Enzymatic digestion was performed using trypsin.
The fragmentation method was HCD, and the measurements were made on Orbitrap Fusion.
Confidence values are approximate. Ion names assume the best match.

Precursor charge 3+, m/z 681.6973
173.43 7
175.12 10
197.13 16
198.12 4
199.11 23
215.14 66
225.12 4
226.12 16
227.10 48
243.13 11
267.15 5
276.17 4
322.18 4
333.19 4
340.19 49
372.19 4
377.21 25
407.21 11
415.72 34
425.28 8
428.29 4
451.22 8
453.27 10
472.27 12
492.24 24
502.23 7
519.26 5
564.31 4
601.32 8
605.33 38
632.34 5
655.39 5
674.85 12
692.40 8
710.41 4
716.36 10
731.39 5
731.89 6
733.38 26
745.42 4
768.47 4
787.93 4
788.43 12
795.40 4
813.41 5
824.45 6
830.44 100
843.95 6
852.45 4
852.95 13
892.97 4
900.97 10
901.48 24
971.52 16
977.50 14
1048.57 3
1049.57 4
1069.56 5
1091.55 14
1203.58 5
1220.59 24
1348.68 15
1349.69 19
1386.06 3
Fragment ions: y1 175.12 | internal PQ-CO 198.12 | internal PE-CO 199.11 | a2 215.14 | b2-H2O 225.12 | internal PQ 226.12 | internal PE 227.10 | b2 243.13 | y2 276.17 | b3-H2O 322.18 | b3 340.19 | internal KEN 372.19 | y3 377.21 | y7-NH3++ 407.21 | y7++ 415.72 | b4-H2O 451.22 | internal LPEL 453.27 | y4 492.24 | internal KENF 519.26 | b5-H2O 564.31 | y5 605.33 | y11++ 674.85 | internal PELLKE 710.41 | y6-NH3 716.36 | y12++ 731.39 | y12++ isotope 731.89 | y6 733.38 | y13++ 787.93 | y7-NH3 813.41 | y7 830.44 | y14++ 852.45 | y15++ 900.97 | y8 977.50 | b9-H2O 1048.57 | b9-H2O isotope 1049.57 | y9 1091.55 | y10 1220.59 | y11 1348.68 | y11 isotope 1349.69
Leading candidate: ELPELLKENFPQLDTTR
Probability correct: 99%
Monoisotopic mass: 2042.0684 Da
Precursor error: +0.8 ppm
Share of listed intensity explained: 78%
Backbone bonds with an ion: 15 of 16
Precursor neutral mass: 2042.070 Da